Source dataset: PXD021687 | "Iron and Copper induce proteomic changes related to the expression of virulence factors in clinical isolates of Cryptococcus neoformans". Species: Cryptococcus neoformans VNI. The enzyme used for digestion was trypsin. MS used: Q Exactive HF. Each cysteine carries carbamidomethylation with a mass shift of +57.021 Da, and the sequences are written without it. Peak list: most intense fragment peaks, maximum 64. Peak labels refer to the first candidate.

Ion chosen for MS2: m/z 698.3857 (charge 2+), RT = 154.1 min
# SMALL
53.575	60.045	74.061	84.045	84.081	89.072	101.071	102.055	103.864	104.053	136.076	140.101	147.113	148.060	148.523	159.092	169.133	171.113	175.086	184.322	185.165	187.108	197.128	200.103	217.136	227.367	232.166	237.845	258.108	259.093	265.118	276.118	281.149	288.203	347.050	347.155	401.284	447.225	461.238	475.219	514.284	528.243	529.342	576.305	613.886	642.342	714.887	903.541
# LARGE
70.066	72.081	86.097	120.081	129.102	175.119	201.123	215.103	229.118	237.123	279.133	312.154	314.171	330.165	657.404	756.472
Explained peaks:
72.081 → imm. V
74.061 → imm. T
84.045 → imm. Q-17
86.097 → imm. L/I
101.071 → imm. Q
120.081 → imm. F
136.076 → imm. Y
175.119 → y1
201.123 → a2
229.118 → b2
237.123 → int TY-28
265.118 → int TY
288.203 → y2
312.154 → b3-18
330.165 → b3
401.284 → y3
475.219 → b4-18
529.342 → y4
657.404 → y5
756.472 → y6
903.541 → y7
Match: DITYFVQQLLR (very strong, 99%)
PTMs: none; Chemical formula: C65H102N16O18; Calculated mass: 1394.7558 Da; Precursor mass error: +0.7 ppm; Bond coverage: 9 of 10; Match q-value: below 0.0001; From protein: Actin binding protein (CNAG_01402, J9VSN6); Location: 217-227; Observed mass: 1394.757 Da; Order taken from the database: D1-I2